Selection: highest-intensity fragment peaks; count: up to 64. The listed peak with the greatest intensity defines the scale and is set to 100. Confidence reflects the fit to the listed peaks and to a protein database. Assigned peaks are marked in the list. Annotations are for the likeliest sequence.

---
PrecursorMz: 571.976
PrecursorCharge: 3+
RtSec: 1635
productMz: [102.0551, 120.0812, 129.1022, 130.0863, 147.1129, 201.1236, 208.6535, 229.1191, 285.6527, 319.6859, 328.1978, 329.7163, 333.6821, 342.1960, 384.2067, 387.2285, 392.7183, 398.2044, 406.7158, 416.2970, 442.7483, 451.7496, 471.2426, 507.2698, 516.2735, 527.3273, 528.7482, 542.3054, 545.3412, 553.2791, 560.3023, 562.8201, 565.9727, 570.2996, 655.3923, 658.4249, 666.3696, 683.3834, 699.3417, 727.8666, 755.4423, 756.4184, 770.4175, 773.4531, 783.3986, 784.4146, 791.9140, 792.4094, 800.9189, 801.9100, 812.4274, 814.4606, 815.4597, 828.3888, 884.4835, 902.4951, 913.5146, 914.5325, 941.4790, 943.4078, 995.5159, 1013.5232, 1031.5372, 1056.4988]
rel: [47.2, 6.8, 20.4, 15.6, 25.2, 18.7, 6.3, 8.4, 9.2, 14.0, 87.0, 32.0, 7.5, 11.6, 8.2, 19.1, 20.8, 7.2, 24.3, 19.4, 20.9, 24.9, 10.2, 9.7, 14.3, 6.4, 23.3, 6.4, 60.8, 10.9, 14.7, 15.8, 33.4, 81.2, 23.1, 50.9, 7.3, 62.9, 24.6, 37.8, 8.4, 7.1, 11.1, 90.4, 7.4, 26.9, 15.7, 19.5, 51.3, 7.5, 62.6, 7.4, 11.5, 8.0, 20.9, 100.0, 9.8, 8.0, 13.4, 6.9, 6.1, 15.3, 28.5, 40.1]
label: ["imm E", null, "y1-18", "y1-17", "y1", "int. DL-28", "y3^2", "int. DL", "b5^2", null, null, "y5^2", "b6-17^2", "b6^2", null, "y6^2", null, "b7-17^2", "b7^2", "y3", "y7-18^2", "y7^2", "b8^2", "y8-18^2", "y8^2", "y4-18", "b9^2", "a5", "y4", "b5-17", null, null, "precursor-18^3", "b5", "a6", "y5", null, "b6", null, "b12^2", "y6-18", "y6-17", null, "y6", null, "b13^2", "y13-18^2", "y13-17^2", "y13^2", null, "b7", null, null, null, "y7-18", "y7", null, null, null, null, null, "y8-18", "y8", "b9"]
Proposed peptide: IGRENLEEDLERIK
Confidence in the match: very high, 99%
Modifications: none
Formula: C72H124N22O26
Monoisotopic mass: 1712.9057 Da
Matched intensity: 81%
Bond coverage: 10 of 13
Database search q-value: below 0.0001
Protein match: Mandelate racemase (Celly_0412, F0RIC1)
Location: 170-183
Residues whose order the peaks leave open: G2-N5

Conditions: The study's record names Cellulophaga lytica and Pseudosulfitobacter pseudonitzschiae. Proteins were subjected to digestion with trypsin. Setup: Orbitrap Exploris 480, HCD.